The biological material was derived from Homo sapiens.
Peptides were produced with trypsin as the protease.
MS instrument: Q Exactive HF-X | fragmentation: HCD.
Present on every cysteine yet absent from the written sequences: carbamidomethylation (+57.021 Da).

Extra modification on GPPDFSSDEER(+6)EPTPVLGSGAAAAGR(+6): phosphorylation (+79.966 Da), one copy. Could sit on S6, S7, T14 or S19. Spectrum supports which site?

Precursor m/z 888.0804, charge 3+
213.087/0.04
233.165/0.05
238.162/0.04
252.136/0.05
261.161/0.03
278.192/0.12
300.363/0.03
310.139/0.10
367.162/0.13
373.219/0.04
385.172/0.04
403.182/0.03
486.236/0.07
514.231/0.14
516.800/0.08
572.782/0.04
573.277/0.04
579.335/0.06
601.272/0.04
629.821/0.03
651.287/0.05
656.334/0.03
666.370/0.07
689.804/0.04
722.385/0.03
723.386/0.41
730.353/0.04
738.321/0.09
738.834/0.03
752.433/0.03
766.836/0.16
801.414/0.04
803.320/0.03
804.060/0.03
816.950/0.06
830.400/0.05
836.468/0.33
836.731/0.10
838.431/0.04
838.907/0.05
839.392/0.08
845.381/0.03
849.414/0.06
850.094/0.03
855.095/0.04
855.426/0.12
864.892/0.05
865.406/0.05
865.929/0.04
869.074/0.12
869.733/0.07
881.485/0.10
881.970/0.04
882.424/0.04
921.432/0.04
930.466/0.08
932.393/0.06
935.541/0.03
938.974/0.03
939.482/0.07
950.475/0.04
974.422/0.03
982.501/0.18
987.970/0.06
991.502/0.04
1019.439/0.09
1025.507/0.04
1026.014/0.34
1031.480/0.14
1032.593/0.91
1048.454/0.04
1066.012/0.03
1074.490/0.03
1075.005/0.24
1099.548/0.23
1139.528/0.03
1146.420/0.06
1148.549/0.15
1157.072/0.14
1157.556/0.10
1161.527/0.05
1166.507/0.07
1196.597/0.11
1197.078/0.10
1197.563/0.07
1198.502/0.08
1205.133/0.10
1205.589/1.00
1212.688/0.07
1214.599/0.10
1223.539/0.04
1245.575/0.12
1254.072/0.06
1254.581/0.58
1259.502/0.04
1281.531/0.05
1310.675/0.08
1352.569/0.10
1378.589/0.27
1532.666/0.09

The site is T14: GPPDFSSDEER(+6)EPT(ph)PVLGSGAAAAGR(+6). Evidence: y9 at 723.386, y10 at 836.468 and y12 at 1032.593. Fits T14. Does not fit S19. T14 accounts for y18^2+ at 930.466, y14 at 1310.675 and b12 at 1352.569, which S7 cannot do. The site that agrees with y18^2+ at 930.466, y20^2+ at 1031.480 and b12 at 1352.569 is T14 and not S6.

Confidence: very high, 99%
Explained peaks: {"y2": 238.16, "y7": 579.34, "y8": 666.37, "y9": 723.39, "y10": 836.47, "y11": 935.54, "y12": 1032.59, "y12^2+": 516.80, "y14": 1310.68, "y16^2+": 801.41, "y17^2+": 865.93, "y18^2+": 930.47, "y19^2+": 987.97, "y20^2+": 1031.48, "y21^2+": 1075.01, "y22^2+": 1148.55, "y24^2+": 1254.58, "y25^3+": 869.07, "b3": 252.14, "b4": 367.16, "b5": 514.23, "b6": 601.27, "b8": 803.32, "b11": 1223.54, "b12": 1352.57, "y13-NH3": 1196.60, "y14-H3PO4": 1212.69, "y16-H3PO4^2+": 752.43, "y17-H3PO4^2+": 816.95, "y18-H3PO4^2+": 881.49, "y19-H3PO4^2+": 938.97, "y20-H3PO4^2+": 982.50, "y21-H3PO4^2+": 1026.01, "y21-H2O^2+": 1066.01, "y22-H3PO4^2+": 1099.55, "y22-H2O^2+": 1139.53, "y23-H3PO4^2+": 1157.07, "y24-H3PO4^2+": 1205.59, "y24-H2O^2+": 1245.58, "b14-H3PO4": 1532.67, "b14-H3PO4^2+": 766.84, "b16-H3PO4^2+": 864.89, "b17-H3PO4^2+": 921.43, "a5": 486.24, "p-H3PO4^3+": 855.43, "internal PD": 213.09, "internal PPD": 310.14, "y19-H3PO4^2+ isotope": 939.48}